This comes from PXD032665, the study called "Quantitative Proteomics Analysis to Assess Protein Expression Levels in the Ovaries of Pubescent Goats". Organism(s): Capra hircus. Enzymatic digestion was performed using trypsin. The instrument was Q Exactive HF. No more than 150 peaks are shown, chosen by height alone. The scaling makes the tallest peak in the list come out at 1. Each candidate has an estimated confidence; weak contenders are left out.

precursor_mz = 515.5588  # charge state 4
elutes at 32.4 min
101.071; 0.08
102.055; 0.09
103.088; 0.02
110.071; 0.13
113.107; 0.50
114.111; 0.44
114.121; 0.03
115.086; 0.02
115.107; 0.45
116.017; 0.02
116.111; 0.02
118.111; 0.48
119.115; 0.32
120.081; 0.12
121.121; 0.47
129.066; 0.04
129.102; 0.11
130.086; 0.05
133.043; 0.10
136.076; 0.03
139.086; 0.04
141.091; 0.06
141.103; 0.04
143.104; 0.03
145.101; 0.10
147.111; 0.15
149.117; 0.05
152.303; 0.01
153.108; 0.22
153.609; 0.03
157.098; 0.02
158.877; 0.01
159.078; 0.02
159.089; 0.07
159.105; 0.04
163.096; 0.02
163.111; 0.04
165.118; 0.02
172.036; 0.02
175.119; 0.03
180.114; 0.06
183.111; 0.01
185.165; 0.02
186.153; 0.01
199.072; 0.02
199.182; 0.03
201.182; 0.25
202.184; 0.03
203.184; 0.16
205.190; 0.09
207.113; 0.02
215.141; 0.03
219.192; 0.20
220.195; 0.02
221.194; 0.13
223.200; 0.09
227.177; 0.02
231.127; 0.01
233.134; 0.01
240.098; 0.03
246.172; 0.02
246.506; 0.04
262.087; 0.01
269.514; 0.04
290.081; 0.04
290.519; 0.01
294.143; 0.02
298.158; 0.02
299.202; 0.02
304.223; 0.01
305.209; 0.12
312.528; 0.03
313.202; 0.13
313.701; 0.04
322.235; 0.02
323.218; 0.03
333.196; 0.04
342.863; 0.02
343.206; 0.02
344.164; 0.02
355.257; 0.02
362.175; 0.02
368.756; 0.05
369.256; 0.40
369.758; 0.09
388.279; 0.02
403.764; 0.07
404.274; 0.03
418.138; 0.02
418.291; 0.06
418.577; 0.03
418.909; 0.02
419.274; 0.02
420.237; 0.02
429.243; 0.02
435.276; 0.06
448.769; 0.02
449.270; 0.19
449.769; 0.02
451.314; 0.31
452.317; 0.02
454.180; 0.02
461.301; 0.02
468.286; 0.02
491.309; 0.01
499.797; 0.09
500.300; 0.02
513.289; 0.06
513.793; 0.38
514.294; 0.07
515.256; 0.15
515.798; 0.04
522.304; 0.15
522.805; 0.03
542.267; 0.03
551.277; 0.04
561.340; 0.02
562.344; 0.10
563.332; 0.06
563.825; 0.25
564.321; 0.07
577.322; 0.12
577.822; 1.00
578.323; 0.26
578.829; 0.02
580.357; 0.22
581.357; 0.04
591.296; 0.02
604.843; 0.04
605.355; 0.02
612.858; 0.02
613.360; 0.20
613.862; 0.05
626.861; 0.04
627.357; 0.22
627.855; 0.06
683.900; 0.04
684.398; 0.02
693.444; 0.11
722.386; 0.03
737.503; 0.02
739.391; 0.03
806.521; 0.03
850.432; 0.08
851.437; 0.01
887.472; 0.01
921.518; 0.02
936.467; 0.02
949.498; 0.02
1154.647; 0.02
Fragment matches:
101.07  imm(Q)
102.06  imm(E)
113.11  tag reporter
114.11  tag reporter
114.12  tag reporter
115.11  tag reporter
116.11  tag reporter
118.11  tag reporter
119.12  tag reporter
121.12  tag reporter
133.04  imm(C(cam))
305.21  intact tag
369.26  b1²⁺
369.76  b1²⁺ 13C
403.76  y4²⁺
418.14  internal-C[+57.0215]EQ
449.27  b2²⁺
449.77  b2²⁺ 13C
451.31  y1
452.32  y1 13C
513.79  b3²⁺
514.29  b3²⁺ 13C
562.34  y2-H2O
563.33  y2-NH3
577.82  b4²⁺
578.32  b4²⁺ 13C
578.83  b4²⁺ 13C2
580.36  y2
581.36  y2 13C
627.36  b5²⁺
627.86  b5²⁺ 13C
683.90  b6²⁺
684.40  b6²⁺ 13C
693.44  y3
737.50  b1
806.52  y4
1154.65  b4
Possible identities:
1) [+304.2054]-K[+304.2054]C[+57.0215]EQVLIEK[+304.2054]	strong, 90%
Modifications: an iTRAQ 8-plex tag on the N-terminus, an iTRAQ 8-plex tag on K1, carbamidomethylation on C2 and an iTRAQ 8-plex tag on K9; Cleavages seen: 8 of 8; Organism: Capra hircus; Measured neutral mass: 2058.206 Da; Order not fixed by the main ion series: none